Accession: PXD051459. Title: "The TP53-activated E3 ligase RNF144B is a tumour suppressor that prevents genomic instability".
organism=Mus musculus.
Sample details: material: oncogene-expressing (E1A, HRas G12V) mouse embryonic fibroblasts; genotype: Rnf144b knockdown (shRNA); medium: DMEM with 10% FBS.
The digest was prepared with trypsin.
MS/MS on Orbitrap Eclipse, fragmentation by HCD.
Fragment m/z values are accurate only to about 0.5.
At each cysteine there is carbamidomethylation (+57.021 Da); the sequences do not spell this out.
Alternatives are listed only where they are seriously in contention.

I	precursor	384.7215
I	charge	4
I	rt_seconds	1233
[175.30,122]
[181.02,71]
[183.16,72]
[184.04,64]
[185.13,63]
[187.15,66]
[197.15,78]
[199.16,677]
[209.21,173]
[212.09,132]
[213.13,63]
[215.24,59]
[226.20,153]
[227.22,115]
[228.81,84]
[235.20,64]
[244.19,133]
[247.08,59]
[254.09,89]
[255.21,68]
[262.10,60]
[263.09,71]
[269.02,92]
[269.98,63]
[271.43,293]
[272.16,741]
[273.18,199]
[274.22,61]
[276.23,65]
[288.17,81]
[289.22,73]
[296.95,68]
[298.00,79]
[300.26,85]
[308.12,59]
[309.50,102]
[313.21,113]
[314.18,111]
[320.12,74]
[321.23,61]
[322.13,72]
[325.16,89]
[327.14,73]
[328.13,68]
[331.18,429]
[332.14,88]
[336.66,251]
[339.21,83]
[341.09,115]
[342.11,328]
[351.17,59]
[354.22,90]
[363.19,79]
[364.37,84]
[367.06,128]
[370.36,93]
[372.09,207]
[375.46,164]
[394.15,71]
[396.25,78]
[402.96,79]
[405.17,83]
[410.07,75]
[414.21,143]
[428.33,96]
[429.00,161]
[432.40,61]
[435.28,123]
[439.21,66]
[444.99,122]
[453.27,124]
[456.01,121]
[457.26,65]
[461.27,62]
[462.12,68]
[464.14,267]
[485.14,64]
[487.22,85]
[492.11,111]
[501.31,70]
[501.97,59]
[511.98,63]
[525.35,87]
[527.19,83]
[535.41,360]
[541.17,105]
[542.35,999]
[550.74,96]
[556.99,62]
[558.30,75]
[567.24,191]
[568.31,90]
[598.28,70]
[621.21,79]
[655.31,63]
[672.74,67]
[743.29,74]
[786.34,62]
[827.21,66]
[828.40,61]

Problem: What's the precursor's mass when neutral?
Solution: That works out to 1534.857 Da: (m/z − 1.00728) × 4.

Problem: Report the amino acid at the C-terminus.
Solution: R, that is, arginine.

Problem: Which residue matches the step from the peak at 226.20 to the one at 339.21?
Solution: The gap comes to 113.01. The residue that fits is leucine or isoleucine (L/I), residue mass 113.08.

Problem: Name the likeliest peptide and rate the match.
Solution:
1. KPIGGNIIAHASTTR [0.99]

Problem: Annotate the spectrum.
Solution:
175.30: y1+
276.23: y2+
464.14: y4+
535.41: y5+
429.00: y8++
542.35: y10++
226.20: b2+
339.21: b3+
396.25: b4+
453.27: b5+
567.24: b6+
341.09: b7++
435.28: b5-H2O+
568.31: b6+ iso1

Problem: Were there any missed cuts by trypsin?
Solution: Zero.

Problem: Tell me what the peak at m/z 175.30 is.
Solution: Identity of m/z 175.30: y1+ - the last residue (R), charge 1+.